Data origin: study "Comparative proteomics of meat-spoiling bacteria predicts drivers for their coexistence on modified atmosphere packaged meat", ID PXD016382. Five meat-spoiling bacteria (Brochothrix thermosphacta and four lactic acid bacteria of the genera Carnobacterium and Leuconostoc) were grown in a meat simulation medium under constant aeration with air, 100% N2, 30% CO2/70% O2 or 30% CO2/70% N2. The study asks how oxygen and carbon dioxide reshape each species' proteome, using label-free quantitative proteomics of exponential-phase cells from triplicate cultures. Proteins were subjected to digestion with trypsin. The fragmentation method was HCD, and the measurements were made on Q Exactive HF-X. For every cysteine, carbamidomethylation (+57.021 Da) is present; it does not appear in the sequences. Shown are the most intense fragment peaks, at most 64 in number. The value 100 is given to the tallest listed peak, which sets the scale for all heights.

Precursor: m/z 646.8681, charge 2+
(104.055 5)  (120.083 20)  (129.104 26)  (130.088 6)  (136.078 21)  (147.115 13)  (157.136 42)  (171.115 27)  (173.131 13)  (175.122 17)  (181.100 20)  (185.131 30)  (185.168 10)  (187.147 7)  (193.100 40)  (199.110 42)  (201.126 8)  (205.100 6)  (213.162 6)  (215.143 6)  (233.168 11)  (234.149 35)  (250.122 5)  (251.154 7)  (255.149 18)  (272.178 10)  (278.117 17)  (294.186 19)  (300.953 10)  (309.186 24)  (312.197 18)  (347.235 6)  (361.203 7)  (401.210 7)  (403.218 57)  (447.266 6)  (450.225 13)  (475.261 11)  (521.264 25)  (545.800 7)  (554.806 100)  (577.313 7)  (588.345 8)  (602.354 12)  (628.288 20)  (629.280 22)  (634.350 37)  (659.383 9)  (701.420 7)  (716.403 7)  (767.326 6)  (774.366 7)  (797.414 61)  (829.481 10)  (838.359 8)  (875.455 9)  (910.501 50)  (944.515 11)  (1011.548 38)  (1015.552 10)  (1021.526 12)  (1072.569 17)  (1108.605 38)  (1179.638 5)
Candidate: IAPTLYLATDSK
Probability correct: 0.99
Formula: C59H97N13O19
Precursor mass error: +14.9 ppm
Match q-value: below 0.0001
Neutral mass: 1291.722 Da
Order not shown by the fragments: T9-D10
Peak labels:
mz,ion
147.115,y1 +K
234.149,y2 +S
450.225,y4 +TD
521.264,y5 +A
634.350,y6 +L
797.414,y7 +Y
910.501,y8 +L
1011.548,y9 +T
1108.605,y10 +P
554.806,y10++
1179.638,y11 +A
185.131,b2 +IA
659.383,b6
129.104,y1-H2O
130.088,y1-NH3
545.800,y10-H2O++
157.136,a2
171.115,int. PT-CO
181.100,int. PT-H2O
187.147,int. TL-CO
199.110,int. PT
215.143,int. TL
294.186,int. PTL-H2O
312.197,int. PTL
401.210,int. LATD
475.261,int. PTLY
588.345,int. PTLYL
136.078,immonium Y